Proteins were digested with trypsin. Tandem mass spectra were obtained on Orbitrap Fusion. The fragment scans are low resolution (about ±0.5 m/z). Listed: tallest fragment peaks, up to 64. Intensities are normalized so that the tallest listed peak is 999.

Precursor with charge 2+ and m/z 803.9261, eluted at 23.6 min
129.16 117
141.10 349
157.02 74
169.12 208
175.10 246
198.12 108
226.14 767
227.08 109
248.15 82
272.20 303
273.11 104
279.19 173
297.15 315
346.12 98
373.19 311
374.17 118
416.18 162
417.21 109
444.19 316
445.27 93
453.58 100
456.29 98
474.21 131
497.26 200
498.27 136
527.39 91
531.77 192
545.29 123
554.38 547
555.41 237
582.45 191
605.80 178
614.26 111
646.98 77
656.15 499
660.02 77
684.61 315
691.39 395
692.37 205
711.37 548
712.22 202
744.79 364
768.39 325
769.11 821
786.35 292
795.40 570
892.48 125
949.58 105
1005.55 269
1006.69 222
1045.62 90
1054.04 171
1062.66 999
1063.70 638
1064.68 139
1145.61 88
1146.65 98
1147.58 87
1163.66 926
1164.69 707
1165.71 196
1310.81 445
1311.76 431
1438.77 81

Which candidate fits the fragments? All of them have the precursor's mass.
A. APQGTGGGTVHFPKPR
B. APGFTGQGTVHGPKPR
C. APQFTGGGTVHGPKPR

C fits best.

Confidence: almost certain
Peak annotations: y1 (175.10) | y2 (272.20) | y4 (497.26) | y5 (554.38) | y6 (691.39) | y10 (1005.55) | y11 (1062.66) | y11 2+ (531.77) | y12 (1163.66) | y12 2+ (582.45) | y13 (1310.81) | y13 2+ (656.15) | y14 (1438.77) | y15 2+ (768.39) | b2 (169.12) | b3 (297.15) | b4 (444.19) | b5 (545.29) | y1-H2O (157.02) | y11-NH3 (1045.62) | y12-H2O (1145.61) | y12-NH3 (1146.65) | y13-H2O 2+ (646.98) | b3-H2O (279.19) | a2 (141.10) | a4 (416.18) | b11 2+ or b5-H2O (527.39) | precursor-H2O 2+ (795.40) | b4 iso1 (445.27) | y5 iso1 (555.41) | y6 iso1 (692.37) | y11 iso1 (1063.70) | y12-NH3 iso1 (1147.58) | y12 iso1 (1164.69) | y13 iso1 (1311.76)